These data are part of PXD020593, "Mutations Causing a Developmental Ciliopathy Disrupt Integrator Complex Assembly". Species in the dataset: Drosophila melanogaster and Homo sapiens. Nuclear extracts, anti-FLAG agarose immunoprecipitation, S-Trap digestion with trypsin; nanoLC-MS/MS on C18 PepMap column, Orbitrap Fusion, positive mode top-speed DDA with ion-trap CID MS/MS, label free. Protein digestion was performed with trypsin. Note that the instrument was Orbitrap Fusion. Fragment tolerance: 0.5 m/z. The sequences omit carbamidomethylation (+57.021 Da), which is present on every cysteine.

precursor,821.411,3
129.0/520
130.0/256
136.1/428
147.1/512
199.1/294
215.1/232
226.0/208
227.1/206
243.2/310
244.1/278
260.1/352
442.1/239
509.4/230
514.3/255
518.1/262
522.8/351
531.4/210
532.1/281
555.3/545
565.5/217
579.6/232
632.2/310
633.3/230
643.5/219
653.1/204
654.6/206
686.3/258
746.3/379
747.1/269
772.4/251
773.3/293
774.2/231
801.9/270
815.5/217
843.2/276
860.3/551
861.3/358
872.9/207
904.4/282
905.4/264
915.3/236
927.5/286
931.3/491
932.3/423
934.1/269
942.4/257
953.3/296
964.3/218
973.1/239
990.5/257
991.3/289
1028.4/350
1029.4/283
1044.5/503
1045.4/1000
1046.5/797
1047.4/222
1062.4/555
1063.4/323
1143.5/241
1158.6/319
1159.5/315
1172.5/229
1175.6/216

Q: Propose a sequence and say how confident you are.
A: KLEAISMMGTLELNANNNEEIK
Reliability: 99%
Lower-ranked matches: nothing close

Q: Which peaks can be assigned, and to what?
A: y1 = 147.1; y2 = 260.1; y4 = 518.1; y5 = 632.2; y6 = 746.3; y7 = 860.3; y8 = 931.3; y9 = 1045.4; b4 = 442.1; b5 = 555.3; b7 = 773.3; b8 = 904.4; b10 = 1062.4; b11 = 1175.6; b12++ = 653.1; b15++ = 801.9; b18++ = 973.1; y1-H2O = 129.0; y7-NH3 = 843.2; b19-H2O++ or y9-NH3 = 1028.4; y10 or b21++ = 1158.6; prec-H2O+++ = 815.5; y7 M+1 = 861.3; b10 M+1 = 1063.4

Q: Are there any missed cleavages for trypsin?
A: missed=1; after K1.

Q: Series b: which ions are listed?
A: b4, b5, b7, b8, b10, b11, b12, b15 and b18.

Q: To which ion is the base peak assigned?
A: The peak at m/z 1045.4 comes from y9, that is, the last 9 residues (NANNNEEIK), charge 1+.

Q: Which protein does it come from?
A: Integrator complex subunit 8 (IntS8, A1ZAK1, Drosophila melanogaster), residues 965 to 986.